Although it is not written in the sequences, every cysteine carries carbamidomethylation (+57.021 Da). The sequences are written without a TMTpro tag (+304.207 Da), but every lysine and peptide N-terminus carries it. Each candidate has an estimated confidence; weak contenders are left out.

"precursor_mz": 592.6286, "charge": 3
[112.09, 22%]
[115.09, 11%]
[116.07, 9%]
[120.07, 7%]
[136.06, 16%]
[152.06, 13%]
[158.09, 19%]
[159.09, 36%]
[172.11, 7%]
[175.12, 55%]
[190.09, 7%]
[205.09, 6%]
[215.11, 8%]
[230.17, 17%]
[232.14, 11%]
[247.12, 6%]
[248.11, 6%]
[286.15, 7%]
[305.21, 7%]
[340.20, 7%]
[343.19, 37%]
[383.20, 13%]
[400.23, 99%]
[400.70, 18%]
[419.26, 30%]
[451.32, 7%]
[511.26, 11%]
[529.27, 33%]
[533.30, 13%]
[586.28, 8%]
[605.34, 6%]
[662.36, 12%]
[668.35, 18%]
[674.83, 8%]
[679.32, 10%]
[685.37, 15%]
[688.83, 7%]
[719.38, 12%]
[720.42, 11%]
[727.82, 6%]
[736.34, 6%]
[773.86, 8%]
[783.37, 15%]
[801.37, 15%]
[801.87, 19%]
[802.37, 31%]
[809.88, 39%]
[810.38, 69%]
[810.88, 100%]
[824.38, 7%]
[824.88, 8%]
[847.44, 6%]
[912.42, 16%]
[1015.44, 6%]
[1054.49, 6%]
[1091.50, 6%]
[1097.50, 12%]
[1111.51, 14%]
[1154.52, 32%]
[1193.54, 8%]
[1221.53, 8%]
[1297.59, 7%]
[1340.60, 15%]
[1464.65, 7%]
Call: NWGGQEDREPAGR
Posterior probability: 99%
Other possibilities: nothing close
Mass error: -1.8 ppm | Explained intensity: 54% | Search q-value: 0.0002 | Source protein: Pre-B-cell leukemia transcription factor-interacting protein 1 (PBXIP1, Q96AQ6) | Neutral mass: 1774.864 Da | Order taken from the database: P10-A11
Fragment assignments:
[112.09, 22%] "imm(R-NH3)"
[115.09, 11%] "unknown"
[116.07, 9%] "unknown"
[120.07, 7%] "unknown"
[136.06, 16%] "unknown"
[152.06, 13%] "unknown"
[158.09, 19%] "y1-NH3"
[159.09, 36%] "imm(W)"
[172.11, 7%] "unknown"
[175.12, 55%] "y1"
[190.09, 7%] "unknown"
[205.09, 6%] "unknown"
[215.11, 8%] "y2-NH3"
[230.17, 17%] "unknown"
[232.14, 11%] "y2"
[247.12, 6%] "unknown"
[248.11, 6%] "unknown"
[286.15, 7%] "y3-NH3"
[305.21, 7%] "cleaved tag"
[340.20, 7%] "unknown"
[343.19, 37%] "y6++"
[383.20, 13%] "y4-NH3"
[400.23, 99%] "y4"
[400.70, 18%] "y7++"
[419.26, 30%] "b1"
[451.32, 7%] "unknown"
[511.26, 11%] "y5-H2O"
[529.27, 33%] "y5"
[533.30, 13%] "unknown"
[586.28, 8%] "y11++"
[605.34, 6%] "b2"
[662.36, 12%] "b3"
[668.35, 18%] "y6-NH3"
[674.83, 8%] "unknown"
[679.32, 10%] "y12++"
[685.37, 15%] "y6"
[688.83, 7%] "b9++"
[719.38, 12%] "b4"
[720.42, 11%] "unknown"
[727.82, 6%] "unknown"
[736.34, 6%] "unknown"
[773.86, 8%] "unknown"
[783.37, 15%] "y7-NH3"
[801.37, 15%] "unknown"
[801.87, 19%] "unknown"
[802.37, 31%] "unknown"
[809.88, 39%] "unknown"
[810.38, 69%] "unknown"
[810.88, 100%] "unknown"
[824.38, 7%] "unknown"
[824.88, 8%] "unknown"
[847.44, 6%] "b5"
[912.42, 16%] "y8-NH3"
[1015.44, 6%] "unknown"
[1054.49, 6%] "unknown"
[1091.50, 6%] "b7"
[1097.50, 12%] "y10-NH3"
[1111.51, 14%] "unknown"
[1154.52, 32%] "y11-NH3"
[1193.54, 8%] "unknown"
[1221.53, 8%] "unknown"
[1297.59, 7%] "unknown"
[1340.60, 15%] "y12-NH3"
[1464.65, 7%] "unknown"

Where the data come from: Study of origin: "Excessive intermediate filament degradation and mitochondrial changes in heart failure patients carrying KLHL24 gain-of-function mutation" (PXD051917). Origin (species): Homo sapiens. Proteolytic enzyme: trypsin. Instrument: Orbitrap Exploris 480 (fragmentation by HCD).